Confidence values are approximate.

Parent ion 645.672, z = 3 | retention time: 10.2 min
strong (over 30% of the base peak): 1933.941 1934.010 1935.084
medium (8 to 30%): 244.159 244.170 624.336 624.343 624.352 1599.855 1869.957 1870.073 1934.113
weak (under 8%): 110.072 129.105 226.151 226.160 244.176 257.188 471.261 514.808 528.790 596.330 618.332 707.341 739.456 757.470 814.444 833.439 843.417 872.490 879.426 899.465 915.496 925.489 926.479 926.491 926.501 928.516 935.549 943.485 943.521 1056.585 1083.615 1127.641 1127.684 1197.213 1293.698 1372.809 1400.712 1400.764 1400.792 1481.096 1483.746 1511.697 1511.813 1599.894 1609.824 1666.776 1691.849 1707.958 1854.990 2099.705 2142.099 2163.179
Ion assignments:
* 244.170 = y2 +PK
* 707.341 = y7
* 879.426 = y9 +AT
* 943.521 = b9
* 1056.585 = b10 +I
* 528.790 = b10^2
* 1127.641 = b11 +A
* 1400.764 = b14 +TTA
* 1691.849 = b17 +M[+15.9949]GS
* 471.261 = y5-CH4SO
* 928.516 = y10-CH4SO
* 925.489 = b9-H2O
* 926.479 = b9-NH3
* 624.343 = p-CH4SO^3
Peptide call: GRRSQTVSAIATTAM[+15.9949]GSPK
Confidence in the match: probable, 90%
Elemental formula: C78H139N27O28S
Calculated mass: 1934.0004 Da
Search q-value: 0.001
Observed mass: 1933.994 Da
Order not fixed by the main ion series: G1-A9, T13-A14, M15-S17, P18-K19

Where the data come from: The sample was prepared from Homo sapiens. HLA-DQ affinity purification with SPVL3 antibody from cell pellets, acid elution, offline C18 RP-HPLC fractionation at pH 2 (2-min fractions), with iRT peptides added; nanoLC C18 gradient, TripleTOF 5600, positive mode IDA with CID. The sample: run type: fraction series; strain: IHW09052; material: HLA-homozygous B lymphoblastoid cells; medium: RPMI with 15% fetal bovine serum and sodium pyruvate; extract: HLA-DQ-bound peptides (SPVL3 antibody affinity eluate); fraction: RP-HPLC fraction 19. There was no protease digestion in this experiment. The mass spectrometer was TripleTOF 5600.